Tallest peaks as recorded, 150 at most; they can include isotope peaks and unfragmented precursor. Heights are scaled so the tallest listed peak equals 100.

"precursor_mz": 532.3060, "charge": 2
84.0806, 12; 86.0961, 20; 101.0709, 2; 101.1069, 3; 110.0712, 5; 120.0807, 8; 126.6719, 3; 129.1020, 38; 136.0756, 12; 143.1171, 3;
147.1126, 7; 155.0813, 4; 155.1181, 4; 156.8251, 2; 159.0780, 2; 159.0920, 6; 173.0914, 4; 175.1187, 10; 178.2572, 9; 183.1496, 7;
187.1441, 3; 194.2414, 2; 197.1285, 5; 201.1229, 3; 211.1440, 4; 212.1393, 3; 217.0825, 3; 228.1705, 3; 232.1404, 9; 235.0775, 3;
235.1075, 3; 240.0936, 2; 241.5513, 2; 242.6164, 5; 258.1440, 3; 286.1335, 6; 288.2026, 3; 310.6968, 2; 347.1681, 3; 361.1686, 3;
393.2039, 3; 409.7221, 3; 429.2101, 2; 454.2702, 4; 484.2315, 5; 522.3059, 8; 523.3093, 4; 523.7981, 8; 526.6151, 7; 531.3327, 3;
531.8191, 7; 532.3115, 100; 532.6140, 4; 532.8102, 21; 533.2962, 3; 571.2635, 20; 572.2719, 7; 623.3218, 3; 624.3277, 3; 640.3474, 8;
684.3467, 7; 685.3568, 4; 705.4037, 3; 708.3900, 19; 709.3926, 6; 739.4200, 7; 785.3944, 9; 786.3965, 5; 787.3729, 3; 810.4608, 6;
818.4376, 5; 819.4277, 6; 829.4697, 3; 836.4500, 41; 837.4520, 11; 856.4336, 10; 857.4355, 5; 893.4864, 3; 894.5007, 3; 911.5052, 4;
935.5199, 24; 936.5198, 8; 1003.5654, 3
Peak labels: y1 +R at 175.1187, y2 +L at 288.2026, y4 +SF at 522.3059, y5 +W at 708.3900, y6 +Q at 836.4500, y7 +V at 935.5199, b2 +KV at 228.1705, y6-H2O at 818.4376, y6-NH3 at 819.4277, y6-H2O(2+) at 409.7221, b2-NH3 at 211.1440, a1 at 101.1069, p-NH3(2+) at 523.7981, p(2+) at 532.3115, imm K-NH3 at 84.0806, imm L/I at 86.0961, imm Q at 101.0709, imm F at 120.0807, imm W at 159.0920, y4 M+1 at 523.3093, p(2+) M+1 at 532.8102, y5 M+1 at 709.3926, y6 M+1 at 837.4520, y7 M+1 at 936.5198
Putative peptide: KVQWSFLR - 99%
Modifications: none
Calculated monoisotopic mass: 1062.5974 Da
Precursor mass error: -0.0 ppm
Matched intensity: 52%
Bond coverage: 6 of 7

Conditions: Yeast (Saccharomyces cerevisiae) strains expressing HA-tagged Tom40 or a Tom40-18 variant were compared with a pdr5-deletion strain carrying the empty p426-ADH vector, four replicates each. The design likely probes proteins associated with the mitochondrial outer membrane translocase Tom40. Conditions of this sample: organism: Saccharomyces cerevisiae. The peptides come from proteins digested with trypsin. Fragmentation = HCD.